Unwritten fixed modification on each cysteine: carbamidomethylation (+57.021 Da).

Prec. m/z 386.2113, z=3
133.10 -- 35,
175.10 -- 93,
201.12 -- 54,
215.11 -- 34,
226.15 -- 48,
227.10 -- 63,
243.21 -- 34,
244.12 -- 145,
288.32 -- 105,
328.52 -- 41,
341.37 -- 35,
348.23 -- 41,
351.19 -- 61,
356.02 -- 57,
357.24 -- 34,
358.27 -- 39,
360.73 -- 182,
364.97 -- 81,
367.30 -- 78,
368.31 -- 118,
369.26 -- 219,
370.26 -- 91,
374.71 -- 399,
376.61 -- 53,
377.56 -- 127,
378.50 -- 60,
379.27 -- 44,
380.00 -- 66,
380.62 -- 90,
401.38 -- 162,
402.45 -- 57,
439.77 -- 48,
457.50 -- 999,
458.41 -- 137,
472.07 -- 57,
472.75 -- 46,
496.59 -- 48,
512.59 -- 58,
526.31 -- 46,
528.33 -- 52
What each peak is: 175.10 y1; 226.15 b2-H2O; 244.12 b2; 288.32 y2; 374.71 y6-H2O++; 380.62 p-H2O+++; 401.38 y3; 402.45 y3 isotope; 457.50 y7++; 528.33 b4
Potential peptides:
  DQFHDILIR, confident, 98%
Formula: C52H81N15O15; Error: +7.3 ppm; Share of listed intensity explained: 51%; Bond coverage: 5 of 8; Protein: Programmed cell death protein 6 (PDCD6, O75340); Organism: Homo sapiens; Neutral mass: 1155.612 Da; Peptide ends: one end was not made by the enzyme

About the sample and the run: The sample comes from Homo sapiens. Sample details: strain: Calu-3; material: lung epithelial cells. Cleavage enzyme: trypsin. Data were collected with CID fragmentation on LTQ Orbitrap Velos. Low-resolution MS/MS; allow 0.5 m/z on fragment masses.